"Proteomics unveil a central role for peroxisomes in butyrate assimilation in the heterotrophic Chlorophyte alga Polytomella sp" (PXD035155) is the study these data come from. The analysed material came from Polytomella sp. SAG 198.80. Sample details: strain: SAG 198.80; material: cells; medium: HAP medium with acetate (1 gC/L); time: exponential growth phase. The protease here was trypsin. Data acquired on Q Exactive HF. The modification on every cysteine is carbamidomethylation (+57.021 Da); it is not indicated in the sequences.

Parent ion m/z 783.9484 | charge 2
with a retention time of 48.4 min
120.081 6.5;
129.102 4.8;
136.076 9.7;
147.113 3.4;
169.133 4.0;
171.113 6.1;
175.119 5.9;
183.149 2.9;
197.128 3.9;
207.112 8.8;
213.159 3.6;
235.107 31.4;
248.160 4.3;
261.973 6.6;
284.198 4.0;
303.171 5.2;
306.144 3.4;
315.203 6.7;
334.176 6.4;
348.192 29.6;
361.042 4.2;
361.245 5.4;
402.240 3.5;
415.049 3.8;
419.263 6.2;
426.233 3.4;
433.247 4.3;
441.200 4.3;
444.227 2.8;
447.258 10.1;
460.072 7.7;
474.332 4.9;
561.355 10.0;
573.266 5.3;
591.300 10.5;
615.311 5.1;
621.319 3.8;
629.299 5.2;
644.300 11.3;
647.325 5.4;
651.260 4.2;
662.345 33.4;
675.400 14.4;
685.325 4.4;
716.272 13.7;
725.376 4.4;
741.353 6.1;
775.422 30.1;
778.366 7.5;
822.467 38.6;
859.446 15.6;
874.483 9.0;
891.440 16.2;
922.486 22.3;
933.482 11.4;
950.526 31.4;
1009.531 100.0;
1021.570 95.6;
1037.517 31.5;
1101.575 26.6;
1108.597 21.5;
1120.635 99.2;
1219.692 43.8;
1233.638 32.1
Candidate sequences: {"YAIVVAQFNSLITK": 0.99}
Monoisotopic mass: 1565.8817 Da | Error: +0.3 ppm | Explained intensity: 52% | From protein: 6,7-dimethyl-8-ribityllumazine synthase (PPAR00522_LOCUS1237, A0A7S0UNH1) | Residues the ladder does not order: Y1-A2
Peak identities: 120.081 is F immonium; 129.102 is y1-H2O; 136.076 is Y immonium; 147.113 is y1; 171.113 is internal VA; 207.112 is a2; 213.159 is internal IV; 235.107 is b2; 248.160 is y2; 284.198 is internal AIV; 348.192 is b3; 361.245 is y3; 419.263 is a4; 447.258 is b4; 474.332 is y4; 561.355 is y5; 675.400 is y6; 775.422 is prec-NH3(2+); 822.467 is y7; 874.483 is b8-H2O; 950.526 is y8; 1021.570 is y9; 1120.635 is y10; 1219.692 is y11